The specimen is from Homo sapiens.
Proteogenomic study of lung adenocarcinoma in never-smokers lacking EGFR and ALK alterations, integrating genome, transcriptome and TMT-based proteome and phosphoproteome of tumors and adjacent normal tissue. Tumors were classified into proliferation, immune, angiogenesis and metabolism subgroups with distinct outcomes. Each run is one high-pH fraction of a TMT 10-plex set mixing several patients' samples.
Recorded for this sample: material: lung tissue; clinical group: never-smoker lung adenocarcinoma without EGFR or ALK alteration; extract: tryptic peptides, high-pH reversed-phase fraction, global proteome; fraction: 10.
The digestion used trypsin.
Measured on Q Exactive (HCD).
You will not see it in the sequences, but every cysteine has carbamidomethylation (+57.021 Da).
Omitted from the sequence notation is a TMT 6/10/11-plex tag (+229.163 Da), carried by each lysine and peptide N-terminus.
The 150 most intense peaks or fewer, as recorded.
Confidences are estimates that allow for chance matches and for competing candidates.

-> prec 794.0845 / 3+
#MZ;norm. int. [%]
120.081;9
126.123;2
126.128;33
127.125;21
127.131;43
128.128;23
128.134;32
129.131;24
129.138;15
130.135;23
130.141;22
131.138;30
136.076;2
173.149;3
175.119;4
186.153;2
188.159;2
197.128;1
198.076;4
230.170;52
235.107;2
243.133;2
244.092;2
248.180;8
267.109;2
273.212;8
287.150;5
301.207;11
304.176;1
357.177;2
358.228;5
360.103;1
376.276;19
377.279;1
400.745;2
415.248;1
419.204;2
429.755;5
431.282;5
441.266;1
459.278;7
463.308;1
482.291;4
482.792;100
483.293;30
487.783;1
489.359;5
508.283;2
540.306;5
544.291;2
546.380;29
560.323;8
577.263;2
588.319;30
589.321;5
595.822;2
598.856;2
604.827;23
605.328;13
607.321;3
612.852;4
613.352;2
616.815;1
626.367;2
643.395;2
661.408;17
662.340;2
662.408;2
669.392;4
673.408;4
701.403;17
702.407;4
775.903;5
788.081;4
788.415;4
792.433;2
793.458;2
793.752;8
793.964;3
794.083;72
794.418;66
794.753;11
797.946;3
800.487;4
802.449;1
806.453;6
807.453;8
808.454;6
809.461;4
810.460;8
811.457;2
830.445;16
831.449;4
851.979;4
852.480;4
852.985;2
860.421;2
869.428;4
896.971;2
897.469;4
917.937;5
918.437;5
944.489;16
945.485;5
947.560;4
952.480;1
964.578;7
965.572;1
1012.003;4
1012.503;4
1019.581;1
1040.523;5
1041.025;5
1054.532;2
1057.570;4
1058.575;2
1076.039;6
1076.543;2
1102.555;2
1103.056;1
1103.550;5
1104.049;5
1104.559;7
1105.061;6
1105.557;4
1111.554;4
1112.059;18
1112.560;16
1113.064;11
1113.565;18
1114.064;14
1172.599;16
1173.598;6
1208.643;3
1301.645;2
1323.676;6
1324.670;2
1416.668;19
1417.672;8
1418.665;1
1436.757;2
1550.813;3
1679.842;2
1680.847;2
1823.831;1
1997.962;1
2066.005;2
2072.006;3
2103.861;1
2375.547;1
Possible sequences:
1) AGTQ[+0.9840]IENIDEDFRDGLK, almost certain, 99%
Modified residues: deamidation on Q4; Monoisotopic mass: 2379.2324 Da; Share of listed intensity explained: 79%; Bond coverage: 15 of 16; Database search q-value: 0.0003; Source protein: Alpha-actinin-4 (ACTN4, O43707); Organism: Homo sapiens; Stretches of unproven order: F12-R13
Fragment assignments: 376.276 = y1 | 489.359 = y2 | 546.380 = y3 | 661.408 = y4 | 964.578 = y6 | 482.792 = y6++ | 540.306 = y7++ | 1208.643 = y8 | 604.827 = y8++ | 1323.676 = y9 | 662.340 = y9++ | 1436.757 = y10 | 1550.813 = y11 | 775.903 = y11++ | 1679.842 = y12 | 896.971 = y13++ | 1012.003 = y15++ | 1040.523 = y16++ | 301.207 = b1 | 358.228 = b2 | 459.278 = b3 | 588.319 = b4 | 701.403 = b5 | 830.445 = b6 | 944.489 = b7 | 1057.570 = b8 | 1172.599 = b9 | 1301.645 = b10 | 1416.668 = b11 | 860.421 = b13++ | 917.937 = b14++ | 643.395 = y4-H2O | 800.487 = y5-NH3 | 400.745 = y5-NH3++ | 595.822 = y8-H2O++ | 952.480 = y14-H2O++ | 441.266 = b3-H2O | 273.212 = a1 | 431.282 = a3 | 560.323 = a4 | 673.408 = a5 | 802.449 = a6 | 788.081 = prec-H2O+++ | 794.083 = prec+++ | 243.133 = int Q[+0.9840]I | 244.092 = int EN | 304.176 = int FR | 357.177 = int IEN | 360.103 = int DED | 419.204 = int DFR | 120.081 = F immonium | 230.170 = cleaved tag | 126.123 = tag reporter | 126.128 = tag reporter | 127.125 = tag reporter | 127.131 = tag reporter | 128.128 = tag reporter | 128.134 = tag reporter | 129.131 = tag reporter | 129.138 = tag reporter | 130.135 = tag reporter | 130.141 = tag reporter | 131.138 = tag reporter | 377.279 = y1 isotope | 483.293 = y6++ isotope | 589.321 = b4 isotope | 605.328 = y8++ isotope | 662.408 = y4 isotope | 702.407 = b5 isotope | 788.415 = prec-H2O+++ isotope | 794.418 = prec+++ isotope | 794.753 = prec+++ 2nd isotope | 831.449 = b6 isotope | 897.469 = y13++ isotope | 918.437 = b14++ isotope | 945.485 = b7 isotope | 1012.503 = y15++ isotope | 1041.025 = y16++ isotope | 1058.575 = b8 isotope | 1173.598 = b9 isotope | 1324.670 = y9 isotope | 1417.672 = b11 isotope | 1418.665 = b11 2nd isotope | 1680.847 = y12 isotope